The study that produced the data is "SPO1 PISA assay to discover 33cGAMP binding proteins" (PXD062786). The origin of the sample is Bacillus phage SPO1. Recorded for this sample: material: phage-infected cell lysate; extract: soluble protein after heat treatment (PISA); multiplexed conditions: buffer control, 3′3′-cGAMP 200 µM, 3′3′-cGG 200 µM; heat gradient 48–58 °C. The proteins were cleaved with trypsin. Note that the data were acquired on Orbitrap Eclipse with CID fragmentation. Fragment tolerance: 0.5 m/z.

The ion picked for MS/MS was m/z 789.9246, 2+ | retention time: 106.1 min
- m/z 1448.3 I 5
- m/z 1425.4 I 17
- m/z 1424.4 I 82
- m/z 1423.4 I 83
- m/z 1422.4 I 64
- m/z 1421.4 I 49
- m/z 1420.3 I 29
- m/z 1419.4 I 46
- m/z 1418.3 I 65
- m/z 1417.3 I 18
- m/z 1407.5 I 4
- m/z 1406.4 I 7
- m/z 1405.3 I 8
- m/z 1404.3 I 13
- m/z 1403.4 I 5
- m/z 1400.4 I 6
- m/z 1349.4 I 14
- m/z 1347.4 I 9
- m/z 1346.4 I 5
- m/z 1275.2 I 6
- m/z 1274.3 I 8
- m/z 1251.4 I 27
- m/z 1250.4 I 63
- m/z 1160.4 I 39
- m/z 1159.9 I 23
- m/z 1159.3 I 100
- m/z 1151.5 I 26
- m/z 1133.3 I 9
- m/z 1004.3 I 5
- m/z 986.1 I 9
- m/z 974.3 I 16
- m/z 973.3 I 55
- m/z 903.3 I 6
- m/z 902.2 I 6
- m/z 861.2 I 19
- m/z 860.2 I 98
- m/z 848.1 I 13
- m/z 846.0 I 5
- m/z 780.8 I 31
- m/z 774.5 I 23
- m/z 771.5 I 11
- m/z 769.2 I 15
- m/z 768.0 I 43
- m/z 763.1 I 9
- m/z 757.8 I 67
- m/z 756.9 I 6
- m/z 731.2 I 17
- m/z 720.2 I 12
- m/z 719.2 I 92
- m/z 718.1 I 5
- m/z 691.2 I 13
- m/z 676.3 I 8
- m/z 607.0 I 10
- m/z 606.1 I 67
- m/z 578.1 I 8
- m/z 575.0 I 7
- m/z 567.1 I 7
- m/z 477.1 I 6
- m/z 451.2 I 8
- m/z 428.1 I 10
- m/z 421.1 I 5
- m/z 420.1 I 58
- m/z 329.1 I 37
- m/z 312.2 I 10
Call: [TMTpro]-DGELPSTFVPGR
Chance of being right: 99%
Next best: -
Modifications: a TMTpro tag on the N-terminus
Chemical formula: C64[13C]7H112N16[15N]2O22
Precursor error: -1.7 ppm
Bond coverage: 11 of 11
Interpreted peaks: 329.1: y3; 428.1: y4; 575.0: y5; 676.3: y6; 763.1: y7; 860.2: y8; 973.3: y9; 1159.3: y11; 420.1: b1; 477.1: b2; 606.1: b3; 719.2: b4; 903.3: b6; 1004.3: b7; 1151.5: b8; 1250.4: b9; 1347.4: b10; 1404.3: b11; 1133.3: b8-H2O; 578.1: a3; 691.2: a4; 780.8: prec-H2O++; 421.1: b1 13C; 607.0: b3 13C; 720.2: b4 13C; 861.2: y8 13C; 974.3: y9 13C; 1251.4: b9 13C; 1405.3: b11 13C